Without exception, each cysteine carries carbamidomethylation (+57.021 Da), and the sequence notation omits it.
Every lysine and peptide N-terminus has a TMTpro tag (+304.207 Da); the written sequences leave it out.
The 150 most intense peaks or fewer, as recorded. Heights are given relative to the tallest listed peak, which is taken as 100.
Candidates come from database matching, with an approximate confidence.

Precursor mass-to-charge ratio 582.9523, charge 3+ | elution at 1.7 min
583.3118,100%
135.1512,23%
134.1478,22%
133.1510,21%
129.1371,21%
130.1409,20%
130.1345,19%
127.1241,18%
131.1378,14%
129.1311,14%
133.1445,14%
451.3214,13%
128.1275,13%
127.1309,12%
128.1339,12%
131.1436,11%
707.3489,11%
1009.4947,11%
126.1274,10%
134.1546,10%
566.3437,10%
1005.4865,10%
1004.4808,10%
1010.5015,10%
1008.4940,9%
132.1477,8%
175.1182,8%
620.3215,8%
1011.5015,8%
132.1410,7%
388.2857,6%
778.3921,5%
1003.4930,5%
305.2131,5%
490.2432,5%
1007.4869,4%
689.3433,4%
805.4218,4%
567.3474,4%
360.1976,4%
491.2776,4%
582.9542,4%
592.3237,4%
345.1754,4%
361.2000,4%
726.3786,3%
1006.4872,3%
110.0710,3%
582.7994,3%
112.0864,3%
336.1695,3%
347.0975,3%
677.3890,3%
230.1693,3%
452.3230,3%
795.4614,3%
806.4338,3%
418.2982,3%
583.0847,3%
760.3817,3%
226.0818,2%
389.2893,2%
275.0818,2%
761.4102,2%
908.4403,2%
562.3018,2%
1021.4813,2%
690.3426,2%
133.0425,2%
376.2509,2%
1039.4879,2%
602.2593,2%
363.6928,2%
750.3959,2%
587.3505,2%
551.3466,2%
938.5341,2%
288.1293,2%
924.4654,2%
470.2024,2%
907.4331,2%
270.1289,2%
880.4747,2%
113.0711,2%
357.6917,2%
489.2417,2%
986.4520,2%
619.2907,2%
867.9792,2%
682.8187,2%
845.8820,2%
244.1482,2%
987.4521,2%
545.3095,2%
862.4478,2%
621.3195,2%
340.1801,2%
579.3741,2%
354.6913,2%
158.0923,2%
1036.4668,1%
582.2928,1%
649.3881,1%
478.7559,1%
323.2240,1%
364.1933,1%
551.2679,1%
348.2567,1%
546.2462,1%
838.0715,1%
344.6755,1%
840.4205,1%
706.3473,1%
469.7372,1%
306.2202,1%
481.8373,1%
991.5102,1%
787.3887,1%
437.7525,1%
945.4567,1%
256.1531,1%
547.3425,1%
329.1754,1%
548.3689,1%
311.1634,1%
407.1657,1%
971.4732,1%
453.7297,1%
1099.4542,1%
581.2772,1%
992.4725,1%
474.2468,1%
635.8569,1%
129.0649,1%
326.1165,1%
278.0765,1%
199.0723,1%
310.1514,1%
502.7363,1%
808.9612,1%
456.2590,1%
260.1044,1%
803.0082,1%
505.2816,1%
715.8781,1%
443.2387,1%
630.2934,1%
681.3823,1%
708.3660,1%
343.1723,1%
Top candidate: ADESAENCDK
Certainty: very strong
Chemical formula: C58[13C]14H117N15[15N]4O28S; Monoisotopic mass: 1745.8387 Da; Mass error: -2.1 ppm; Matched intensity: 52%; Bonds covered: 9 of 9; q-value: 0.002; Termini: one end was not made by the enzyme; Order taken from the database: none
Marked peaks: 126.13 -> reporter | 127.12 -> reporter | 127.13 -> reporter | 128.13 -> reporter | 128.13 -> reporter | 129.13 -> reporter | 129.14 -> reporter | 130.13 -> reporter | 130.14 -> reporter | 131.14 -> reporter | 131.14 -> reporter | 132.14 -> reporter | 132.15 -> reporter | 133.04 -> immonium C(cam) | 133.14 -> reporter | 133.15 -> reporter | 134.15 -> reporter | 134.15 -> reporter | 135.15 -> reporter | 305.21 -> whole tag | 348.26 -> a(1) | 354.69 -> y(3)-H2O++ | 363.69 -> y(3)++ | 364.19 -> y(3)++ isotope | 376.25 -> b(1) | 451.32 -> y(1) | 452.32 -> y(1) isotope | 491.28 -> b(2) | 566.34 -> y(2) | 567.35 -> y(2) isotope | 582.95 -> prec+++ | 592.32 -> a(3) | 620.32 -> b(3) | 621.32 -> b(3) isotope | 689.34 -> b(4)-H2O | 690.34 -> b(4)-H2O isotope | 707.35 -> b(4) | 708.37 -> y(3)-H2O | 726.38 -> y(3) | 750.40 -> a(5) | 760.38 -> b(5)-H2O | 778.39 -> b(5) | 840.42 -> y(4) | 907.43 -> b(6) | 1021.48 -> b(7)

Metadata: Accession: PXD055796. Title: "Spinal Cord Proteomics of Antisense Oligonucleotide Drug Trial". Organism: Homo sapiens. Sample details: run type: fraction series; material: spinal cord tissue; extract: high-pH reversed-phase peptide fraction; fraction: 23. Proteolysis was carried out with trypsin. Spectra were acquired by HCD fragmentation; the instrument was Orbitrap Astral.